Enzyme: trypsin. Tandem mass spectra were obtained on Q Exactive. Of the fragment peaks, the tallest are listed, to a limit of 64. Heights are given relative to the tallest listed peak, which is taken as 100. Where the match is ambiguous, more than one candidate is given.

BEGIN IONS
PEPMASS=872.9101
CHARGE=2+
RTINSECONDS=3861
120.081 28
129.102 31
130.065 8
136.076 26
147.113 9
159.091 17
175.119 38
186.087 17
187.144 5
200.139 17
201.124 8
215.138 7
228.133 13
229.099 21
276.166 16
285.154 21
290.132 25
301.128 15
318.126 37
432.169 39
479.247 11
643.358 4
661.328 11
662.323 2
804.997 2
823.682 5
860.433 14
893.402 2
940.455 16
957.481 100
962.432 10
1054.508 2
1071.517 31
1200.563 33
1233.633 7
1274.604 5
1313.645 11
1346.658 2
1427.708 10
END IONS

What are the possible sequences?
  MWNIENPPSC[+57.0215]EVIR | confident, 99%

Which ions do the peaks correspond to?
y1 = 175.12, y7 = 860.43, y8 = 957.48, y8++ = 479.25, y9 = 1071.52, y10 = 1200.56, y11 = 1313.65, y12 = 1427.71, b2 = 318.13, b3 = 432.17, y8-NH3 = 940.46, y9-NH3 = 1054.51, a2 = 290.13, int NI-CO = 200.14, int NI = 228.13, int WN = 301.13, Imm-W = 159.09